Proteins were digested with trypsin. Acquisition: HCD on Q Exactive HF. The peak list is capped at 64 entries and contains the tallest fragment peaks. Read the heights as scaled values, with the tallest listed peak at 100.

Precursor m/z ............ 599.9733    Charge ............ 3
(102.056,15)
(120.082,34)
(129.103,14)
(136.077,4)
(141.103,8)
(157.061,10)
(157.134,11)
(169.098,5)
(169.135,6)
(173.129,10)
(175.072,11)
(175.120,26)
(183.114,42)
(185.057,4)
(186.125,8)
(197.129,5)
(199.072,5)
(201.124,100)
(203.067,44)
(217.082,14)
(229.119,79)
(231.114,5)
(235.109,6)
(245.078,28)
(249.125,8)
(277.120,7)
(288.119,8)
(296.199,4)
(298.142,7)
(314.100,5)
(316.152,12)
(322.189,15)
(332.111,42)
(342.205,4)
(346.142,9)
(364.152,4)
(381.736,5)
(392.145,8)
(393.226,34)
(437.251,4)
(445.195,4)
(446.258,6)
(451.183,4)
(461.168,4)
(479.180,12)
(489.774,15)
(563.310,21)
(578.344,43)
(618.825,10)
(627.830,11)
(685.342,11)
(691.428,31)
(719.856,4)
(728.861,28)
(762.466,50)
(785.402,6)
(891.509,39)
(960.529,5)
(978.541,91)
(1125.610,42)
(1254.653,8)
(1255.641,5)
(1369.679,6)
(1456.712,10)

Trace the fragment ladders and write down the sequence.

The 3+ precursor ion, m/z 599.9733, has neutral mass 1796.898 Da.

y series read C-terminus first; origin at water plus a proton (19.018):
y1 175.120: +156.102 = R
y2 322.189: +147.069 = F
y3 393.226: +71.037 = A
y4 578.344: +185.118 = K(+57.02)
y5 691.428: +113.084 = L/I
y6 762.466: +71.038 = A
y7 891.509: +129.043 = E
y8 978.541: +87.032 = S
y9 1125.610: +147.069 = F
y10 1254.653: +129.043 = E
y11 1369.679: +115.026 = D
y12 1456.712: +87.033 = S
Gap from the last y ion to MH+: 341.19 = a gap, not read here

In the b series, reading runs from the N-terminus and begins at a proton (1.007):
b2 229.119: +228.112 = a gap that fits D + L/I, or E + V, or M + P (order open)
b3 342.205: +113.086 = L/I

Reading, N- to C-terminus: [228.112 Da]LSDEFSEALK[Carbamidomethyl]AFR (unresolved stretches are given as masses). I and L are not distinguished.

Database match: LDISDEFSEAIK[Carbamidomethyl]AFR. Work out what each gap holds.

The gap of 228.112 is LD, calculated 228.111.
Total: 1796.894 Da calculated, 1796.898 Da from the precursor.

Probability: 0.90
Explained peaks:
m/z 102.06: imm. E
m/z 120.08: imm. F
m/z 175.07: internal SD-CO
m/z 175.12: y1
m/z 185.06: internal SD-H2O
m/z 199.07: internal SE-H2O
m/z 201.12: a2
m/z 203.07: internal SD
m/z 217.08: internal SE
m/z 229.12: b2
m/z 235.11: internal FS
m/z 245.08: internal DE
m/z 249.13: internal EF-CO
m/z 277.12: internal EF
m/z 288.12: internal SEA
m/z 298.14: internal DIS-H2O
m/z 314.10: internal SDE-H2O
m/z 316.15: internal DIS
m/z 322.19: y2
m/z 332.11: internal SDE
m/z 342.21: b3
m/z 346.14: internal EFS-H2O
m/z 364.15: internal EFS
m/z 381.74: y6²⁺
m/z 392.15: internal DEF
m/z 393.23: y3
m/z 437.25: y7-H2O²⁺
m/z 445.20: internal ISDE
m/z 446.26: y7²⁺
m/z 479.18: internal SDEF
m/z 489.77: y8²⁺
m/z 563.31: y9²⁺
m/z 578.34: y4
m/z 618.83: y10-H2O²⁺
m/z 627.83: y10²⁺
m/z 685.34: y11²⁺
m/z 691.43: y5
m/z 719.86: y12-H2O²⁺
m/z 728.86: y12²⁺
m/z 762.47: y6
m/z 785.40: y13²⁺
m/z 891.51: y7
m/z 960.53: y8-H2O
m/z 978.54: y8
m/z 1125.61: y9
m/z 1254.65: y10
m/z 1369.68: y11
m/z 1456.71: y12